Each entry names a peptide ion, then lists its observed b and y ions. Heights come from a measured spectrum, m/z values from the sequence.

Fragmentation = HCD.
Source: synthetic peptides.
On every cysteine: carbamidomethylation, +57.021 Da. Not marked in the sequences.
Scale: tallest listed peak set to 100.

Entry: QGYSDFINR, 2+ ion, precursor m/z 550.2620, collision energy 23
175.119 16 y1
186.087 21 b2
289.162 76 y2
332.674 1 y5²⁺
349.151 24 b3
376.190 8 y6²⁺
402.246 60 y3
436.183 4 b4
457.722 19 y7²⁺
486.233 2 y8²⁺
549.314 100 y4
551.210 6 b5
664.341 73 y5
698.278 1 b6
751.373 100 y6
914.437 39 y7
971.458 25 y8

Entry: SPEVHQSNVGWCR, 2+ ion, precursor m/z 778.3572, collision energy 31
175.119 11 y1
185.092 22 b2
314.135 84 b3
335.150 12 y2
413.203 20 b4
521.229 5 y3
550.262 16 b5
572.259 57 y9²⁺
578.250 35 y4
621.793 26 y10²⁺
677.319 21 y5
678.321 23 b6
686.315 3 y11²⁺
734.841 15 y12²⁺
791.362 14 y6
878.394 84 y7
879.396 46 b8
978.464 4 b9
1006.452 92 y8
1143.511 100 y9
1242.580 14 y10
1371.622 10 y11

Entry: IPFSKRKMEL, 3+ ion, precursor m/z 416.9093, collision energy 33
132.102 48 y1
211.144 4 b2
445.245 5 b4
446.258 21 y7²⁺
519.792 75 y8²⁺
559.313 9 b9²⁺
568.318 100 y9²⁺
676.381 6 y5
804.476 16 y6
891.508 86 y7
1038.576 52 y8

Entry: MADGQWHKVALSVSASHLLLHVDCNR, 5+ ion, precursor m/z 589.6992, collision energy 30
175.119 16 y1
203.085 32 b2
225.100 4 y3²⁺
318.112 4 b3
400.677 23 y6²⁺
426.224 10 y10³⁺
449.193 29 y3
455.235 4 y11³⁺
457.219 3 y7²⁺
478.914 9 y12³⁺
507.925 21 y13³⁺
513.761 10 y8²⁺
527.250 3 b9²⁺
540.947 3 y14³⁺
564.219 44 y4
569.958 9 y15³⁺
570.303 31 y9²⁺
638.833 30 y10²⁺
640.325 11 b18³⁺
663.288 50 y5
682.349 51 y11²⁺
707.053 5 y19³⁺
717.867 35 y12²⁺
752.739 5 y20³⁺
761.383 100 y13²⁺
800.347 46 y6
810.917 28 y14²⁺
814.766 5 y21³⁺
854.433 58 y15²⁺
876.459 4 y23³⁺
910.975 17 y16²⁺
913.431 28 y7
946.494 14 y17²⁺
1016.525 9 b19²⁺
1026.515 22 y8
1139.599 11 y9

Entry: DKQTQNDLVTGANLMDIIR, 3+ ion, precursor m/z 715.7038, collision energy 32
175.119 23 y1
244.129 9 b2
288.203 14 y2
358.172 3 b6²⁺
372.188 9 b3
401.287 30 y3
415.686 26 b7²⁺
472.228 9 b8²⁺
473.235 10 b4
516.314 38 y4
521.762 3 b9²⁺
552.298 5 y10²⁺
572.286 12 b10²⁺
601.294 13 b5
601.832 1 y11²⁺
636.315 4 b12²⁺
647.354 100 y5
715.887 7 y13²⁺
749.878 7 b14²⁺
760.439 37 y6
815.399 3 b15²⁺
830.364 48 b7
874.482 56 y7
887.462 3 y16²⁺
943.448 45 b8
945.519 23 y8
1002.540 57 y9
1042.516 23 b9
1103.588 81 y10
1143.564 4 b10
1202.656 11 y11
1385.666 1 b13

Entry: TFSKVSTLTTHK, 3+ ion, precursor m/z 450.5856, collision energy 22
147.113 3 y1
243.637 3 y4²⁺
249.123 16 b2
284.172 1 y2
300.179 5 y5²⁺
325.679 1 b6²⁺
350.703 2 y6²⁺
376.203 1 b7²⁺
385.219 4 y3
394.219 1 y7²⁺
432.745 2 b8²⁺
443.753 1 y8²⁺
486.267 23 y4
507.801 3 y9²⁺
551.317 100 y10²⁺
563.319 1 b5
599.351 7 y5
602.322 3 b11²⁺
624.851 22 y11²⁺
650.351 2 b6
700.399 3 y6
751.398 7 b7
787.431 5 y7
864.483 1 b8
886.499 5 y8

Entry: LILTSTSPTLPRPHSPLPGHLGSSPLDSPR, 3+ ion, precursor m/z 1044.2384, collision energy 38
175.119 23 y1
227.175 69 b2
272.172 12 y2
340.259 8 b3
359.204 100 y3
474.231 4 y4
660.339 6 y13²⁺
684.367 12 y6
771.400 8 y7
858.432 3 y8
915.453 24 y9
925.979 3 y18²⁺
1028.537 16 y10
1052.556 4 y20²⁺
1165.596 5 y11
1208.148 12 y23²⁺
1222.617 4 y12
1251.664 8 y24²⁺
1319.670 14 y13
1345.704 6 y26²⁺
1396.228 6 y27²⁺
1452.770 6 y28²⁺
1529.807 6 y15